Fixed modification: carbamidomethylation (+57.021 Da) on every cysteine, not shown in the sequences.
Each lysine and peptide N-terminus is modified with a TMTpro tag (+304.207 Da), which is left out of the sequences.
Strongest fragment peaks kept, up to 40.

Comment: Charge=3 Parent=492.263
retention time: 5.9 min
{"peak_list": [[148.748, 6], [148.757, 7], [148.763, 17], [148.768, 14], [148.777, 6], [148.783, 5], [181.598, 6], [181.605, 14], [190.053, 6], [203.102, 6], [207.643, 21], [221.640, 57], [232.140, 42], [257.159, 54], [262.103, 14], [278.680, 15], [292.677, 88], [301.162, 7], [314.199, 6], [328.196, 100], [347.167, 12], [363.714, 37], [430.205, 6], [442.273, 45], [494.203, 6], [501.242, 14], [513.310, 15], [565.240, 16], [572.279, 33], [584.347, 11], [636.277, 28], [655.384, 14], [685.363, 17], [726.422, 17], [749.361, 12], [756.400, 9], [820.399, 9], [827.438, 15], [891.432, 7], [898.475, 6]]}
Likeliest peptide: HAAAALAAM[Oxidation]N[Deamidated]GR - 0.99
Theoretical neutral mass: 1473.7683 Da; Bonds covered: 10 of 11; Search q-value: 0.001; Measured neutral mass: 1473.767 Da; Order not fixed by the main ion series: G11-R12
Peak labels: y2 +GR 232.140 | y3 +N[Deamidated] 347.167 | y4 +M[Oxidation] 494.203 | y5 +A 565.240 | y6 +A 636.277 | y7 +L 749.361 | y8 +A 820.399 | y9 +A 891.432 | b1 +H 442.273 | b1++ 221.640 | b2 +A 513.310 | b2++ 257.159 | b3 +A 584.347 | b3++ 292.677 | b4 +A 655.384 | b4++ 328.196 | b5 +A 726.422 | b5++ 363.714 | y4-CH4SO 430.205 | y5-CH4SO 501.242 | y6-CH4SO 572.279 | y7-CH4SO 685.363 | y8-CH4SO 756.400 | y9-CH4SO 827.438 | y10-CH4SO 898.475

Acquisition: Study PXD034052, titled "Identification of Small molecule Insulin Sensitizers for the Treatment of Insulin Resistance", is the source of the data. The sample was sourced from Mus musculus. Sample details: multiplex: pooled TMTpro-16plex channels of mixed experimental conditions. The sample was digested using trypsin. Spectra from Orbitrap Eclipse, fragmentation method HCD.